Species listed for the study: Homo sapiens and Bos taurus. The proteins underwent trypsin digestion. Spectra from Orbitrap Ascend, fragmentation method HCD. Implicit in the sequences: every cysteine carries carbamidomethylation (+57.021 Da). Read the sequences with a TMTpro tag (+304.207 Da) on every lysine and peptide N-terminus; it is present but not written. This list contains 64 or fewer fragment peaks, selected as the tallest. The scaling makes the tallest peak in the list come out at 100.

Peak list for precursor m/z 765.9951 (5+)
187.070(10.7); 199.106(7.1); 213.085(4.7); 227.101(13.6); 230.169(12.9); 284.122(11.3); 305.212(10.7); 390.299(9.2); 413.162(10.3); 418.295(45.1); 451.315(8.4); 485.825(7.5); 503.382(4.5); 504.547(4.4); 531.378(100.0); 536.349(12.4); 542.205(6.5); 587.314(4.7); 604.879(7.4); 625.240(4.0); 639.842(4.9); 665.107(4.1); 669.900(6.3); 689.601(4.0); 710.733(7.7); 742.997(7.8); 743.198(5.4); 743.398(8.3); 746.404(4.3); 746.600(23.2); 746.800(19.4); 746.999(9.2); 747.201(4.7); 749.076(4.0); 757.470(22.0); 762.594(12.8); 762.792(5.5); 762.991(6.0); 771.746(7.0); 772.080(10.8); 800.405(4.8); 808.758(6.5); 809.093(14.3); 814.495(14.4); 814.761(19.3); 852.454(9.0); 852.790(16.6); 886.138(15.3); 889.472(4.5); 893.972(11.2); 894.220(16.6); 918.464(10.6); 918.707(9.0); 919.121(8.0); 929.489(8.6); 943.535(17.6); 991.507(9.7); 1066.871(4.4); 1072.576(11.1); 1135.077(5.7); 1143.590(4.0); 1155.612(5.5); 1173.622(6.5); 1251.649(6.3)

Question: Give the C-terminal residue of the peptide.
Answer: Lysine (K).

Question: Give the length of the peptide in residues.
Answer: 22 residues long.

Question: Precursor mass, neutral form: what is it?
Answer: (m/z − 1.00728) × 5 = 3824.939 Da.

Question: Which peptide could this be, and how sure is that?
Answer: LLPEGEETLES(+79.97)DDEKDEHTSKK 95%

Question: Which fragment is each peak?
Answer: 451.315: y1, 485.825: y3++, 536.349: y4++, 604.879: y5++, 418.295: b1, 531.378: b2, 757.470: b4, 814.495: b5, 943.535: b6, 1072.576: b7, 1173.622: b8, 1155.612: b8-H2O, 390.299: a1, 503.382: a2, 746.404: parent-H3PO4^5, 762.594: parent-NH3^5, 187.070: EG internal, 199.106: PE-CO internal, 227.101: PE internal, 284.122: PEG internal, 413.162: PEGE internal, 542.205: PEGEE internal, 305.212: cleaved tag, 762.792: parent-NH3^5 isotope, 762.991: parent-NH3^5 2nd isotope

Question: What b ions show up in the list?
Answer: b1, b2, b4, b5, b6, b7 and b8.

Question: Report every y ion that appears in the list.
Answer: y1, y3, y4 and y5.

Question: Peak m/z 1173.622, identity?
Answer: The peak at m/z 1173.622 comes from b8, that is, the first 8 residues (LLPEGEET), charge 1+.

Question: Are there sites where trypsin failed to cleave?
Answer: The chain stayed uncut after K15 and K21, which makes 2.